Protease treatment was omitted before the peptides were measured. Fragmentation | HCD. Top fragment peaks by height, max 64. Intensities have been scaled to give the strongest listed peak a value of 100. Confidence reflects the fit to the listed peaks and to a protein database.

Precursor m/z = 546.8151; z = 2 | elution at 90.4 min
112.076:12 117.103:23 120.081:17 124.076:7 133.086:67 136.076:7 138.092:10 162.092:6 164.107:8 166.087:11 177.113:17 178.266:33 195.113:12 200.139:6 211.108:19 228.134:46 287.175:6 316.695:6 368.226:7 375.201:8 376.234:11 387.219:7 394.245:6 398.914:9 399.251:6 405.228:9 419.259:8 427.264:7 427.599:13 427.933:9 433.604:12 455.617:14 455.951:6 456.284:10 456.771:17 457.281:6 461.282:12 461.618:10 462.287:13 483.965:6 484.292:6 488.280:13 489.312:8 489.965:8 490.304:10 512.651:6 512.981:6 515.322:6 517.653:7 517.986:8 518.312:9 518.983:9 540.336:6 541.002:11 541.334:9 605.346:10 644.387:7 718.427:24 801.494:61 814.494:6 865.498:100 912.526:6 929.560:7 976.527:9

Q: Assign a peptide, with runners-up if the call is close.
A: VQFLRLGM(+15.99)L, probability 0.99

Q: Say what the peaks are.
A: 605.346 [y5+], 718.427 [y6+], 865.498 [y7+], 228.134 [b2+], 375.201 [b3+], 488.280 [b4+], 644.387 [b5+], 814.494 [b7+], 801.494 [y7-CH4SO+], 929.560 [y8-CH4SO+], 976.527 [y8-NH3+], 211.108 [b2-NH3+], 200.139 [a2+], 120.081 [F immonium]

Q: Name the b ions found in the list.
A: b2, b3, b4, b5 and b7.

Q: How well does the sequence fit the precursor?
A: That is an error of -0.4 ppm, since the calculated m/z is 546.8153.

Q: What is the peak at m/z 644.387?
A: mz=644.387; ion=b5+; description=the first 5 residues (VQFLR), charge 1+

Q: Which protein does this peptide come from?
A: Fatty acid synthase (FASN, P49327), residues 198 to 206.